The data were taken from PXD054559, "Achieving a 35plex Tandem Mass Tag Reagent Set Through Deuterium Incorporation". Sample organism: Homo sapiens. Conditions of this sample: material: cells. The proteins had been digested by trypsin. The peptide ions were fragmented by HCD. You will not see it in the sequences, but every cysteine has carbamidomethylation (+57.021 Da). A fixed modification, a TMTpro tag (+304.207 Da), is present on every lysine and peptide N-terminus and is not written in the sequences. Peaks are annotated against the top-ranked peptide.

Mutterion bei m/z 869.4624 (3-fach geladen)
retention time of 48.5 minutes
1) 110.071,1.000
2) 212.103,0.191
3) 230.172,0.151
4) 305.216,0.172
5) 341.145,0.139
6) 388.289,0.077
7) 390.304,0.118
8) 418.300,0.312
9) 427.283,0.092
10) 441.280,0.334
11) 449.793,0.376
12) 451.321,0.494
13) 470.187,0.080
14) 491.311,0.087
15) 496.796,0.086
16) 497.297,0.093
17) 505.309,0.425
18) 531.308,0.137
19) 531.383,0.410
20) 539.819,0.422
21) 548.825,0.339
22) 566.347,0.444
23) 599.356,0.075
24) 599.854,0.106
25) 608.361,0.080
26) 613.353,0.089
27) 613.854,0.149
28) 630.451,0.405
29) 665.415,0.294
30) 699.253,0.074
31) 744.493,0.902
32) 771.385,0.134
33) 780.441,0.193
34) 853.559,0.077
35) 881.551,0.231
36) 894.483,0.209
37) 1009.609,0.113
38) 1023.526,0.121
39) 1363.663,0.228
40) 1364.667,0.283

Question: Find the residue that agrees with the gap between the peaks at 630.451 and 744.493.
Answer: Gap 114.042: asparagine (N), residue mass 114.043.

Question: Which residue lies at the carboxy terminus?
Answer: Lysine (K).

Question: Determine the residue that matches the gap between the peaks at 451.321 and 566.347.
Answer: Delta = 115.026; match: aspartate (D) (residue mass 115.027).

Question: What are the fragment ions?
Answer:
y1 +K	451.321
y2 +D	566.347
y3 +V	665.415
y4 +D	780.441
y5 +N	894.483
y6 +E	1023.526
y9 +PNE	1363.663
b1 +I	418.300
b2 +L	531.383
b3 +V	630.451
b4 +N	744.493
b5 +H	881.551
b5(2+)	441.280
b6 +Q	1009.609
b6(2+)	505.309
b7(2+) +S	548.825
b6-NH3(2+)	496.796
b7-H2O(2+)	539.819
b8-H2O(2+)	613.353
a1	390.304
a5	853.559
internal PN	212.103
internal PNE	341.145
internal PNEE	470.187
internal PNEEND	699.253
H immonium	110.071
tag ion	305.216
b6-NH3(2+) iso1	497.297
y9 iso1	1364.667

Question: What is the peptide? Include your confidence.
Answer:
* ILVNHQSFPNEENDVDK - confident

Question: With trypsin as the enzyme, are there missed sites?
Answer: Missed sites: 0.